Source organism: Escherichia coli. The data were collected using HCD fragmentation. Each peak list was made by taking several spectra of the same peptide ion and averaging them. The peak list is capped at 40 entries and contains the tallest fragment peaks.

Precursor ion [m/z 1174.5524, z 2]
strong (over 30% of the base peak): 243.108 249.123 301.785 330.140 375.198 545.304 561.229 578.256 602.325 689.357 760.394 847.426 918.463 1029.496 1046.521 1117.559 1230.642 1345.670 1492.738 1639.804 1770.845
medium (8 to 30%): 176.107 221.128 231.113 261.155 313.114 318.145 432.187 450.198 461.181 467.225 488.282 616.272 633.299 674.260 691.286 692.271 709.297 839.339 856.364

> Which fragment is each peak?
1117.559 -> y12; 847.426 -> y9; 918.463 -> y10; 689.357 -> y7; 1492.738 -> y15; 1639.804 -> y16; 1345.670 -> y14; 602.325 -> y6; 1046.521 -> y11; 760.394 -> y8; 1230.642 -> y13; 375.198 -> y3; 578.256 -> b5; 1029.496 -> y11-NH3; 330.140 -> int. SNQ; 561.229 -> b5-NH3; 1770.845 -> y17; 243.108 -> int. NQ; 249.123 -> b2; 545.304 -> y5; 261.155 -> y2; 709.297 -> b6; 692.271 -> b6-NH3; 221.128 -> a2; 450.198 -> b4; 691.286 -> b6-H2O; 318.145 -> b3-H2O; 839.339 -> b7-NH3; 432.187 -> b4-H2O; 488.282 -> y4; 461.181 -> int. SNQM; 231.113 -> b2-H2O; 856.364 -> b7

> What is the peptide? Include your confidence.
FTSNQMFFDLAQASASGGLNNK
Reliability: very strong, 99%

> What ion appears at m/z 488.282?
Peak at m/z 488.282, assigned y4: the last 4 residues (LNNK), charge 1+.

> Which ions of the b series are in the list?
b2, b4, b5, b6 and b7.

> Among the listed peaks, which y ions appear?
y2, y3, y4, y5, y6, y7, y8, y9, y10, y11, y12, y13, y14, y15, y16 and y17.